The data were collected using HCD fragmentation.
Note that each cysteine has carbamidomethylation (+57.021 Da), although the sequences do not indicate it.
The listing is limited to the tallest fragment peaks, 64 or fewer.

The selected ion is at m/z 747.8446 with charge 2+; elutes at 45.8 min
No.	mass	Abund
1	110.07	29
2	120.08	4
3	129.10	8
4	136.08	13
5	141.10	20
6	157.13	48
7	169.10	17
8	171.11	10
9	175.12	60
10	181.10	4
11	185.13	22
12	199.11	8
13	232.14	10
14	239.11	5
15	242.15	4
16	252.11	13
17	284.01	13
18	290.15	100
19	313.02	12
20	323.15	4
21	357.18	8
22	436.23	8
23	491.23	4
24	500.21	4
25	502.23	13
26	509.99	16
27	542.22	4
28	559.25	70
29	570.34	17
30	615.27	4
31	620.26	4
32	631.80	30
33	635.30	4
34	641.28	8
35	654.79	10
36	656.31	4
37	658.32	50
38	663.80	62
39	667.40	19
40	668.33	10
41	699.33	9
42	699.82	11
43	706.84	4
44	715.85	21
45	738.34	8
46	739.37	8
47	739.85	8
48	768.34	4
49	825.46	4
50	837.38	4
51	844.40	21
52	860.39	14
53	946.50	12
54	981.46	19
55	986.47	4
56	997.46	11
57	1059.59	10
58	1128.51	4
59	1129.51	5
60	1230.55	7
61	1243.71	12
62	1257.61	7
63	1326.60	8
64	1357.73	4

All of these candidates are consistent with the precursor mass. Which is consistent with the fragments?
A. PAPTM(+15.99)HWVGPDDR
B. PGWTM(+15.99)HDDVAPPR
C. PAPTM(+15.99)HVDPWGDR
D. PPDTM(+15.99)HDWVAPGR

A, i.e. PAPTM(+15.99)HWVGPDDR. Match counts for b and y ions: 14 for A, 2 for B, 11 for C and 3 for D.

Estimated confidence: 0.99
Annotation: 110.07 -> immonium H, 141.10 -> a2, 169.10 -> b2, 171.11 -> int(PT-CO), 175.12 -> y1, 181.10 -> int(PT-H2O), 199.11 -> int(PT), 290.15 -> y2, 491.23 -> y8++, 502.23 -> y4, 542.22 -> y5-NH3, 559.25 -> y5, 615.27 -> y10++, 631.80 -> y11-CH4SO++, 654.79 -> y11-H2O++, 658.32 -> y6, 663.80 -> y11++, 699.33 -> y12++, 715.85 -> parent-CH4SO++, 837.38 -> b7, 844.40 -> y7, 981.46 -> y8, 1326.60 -> y11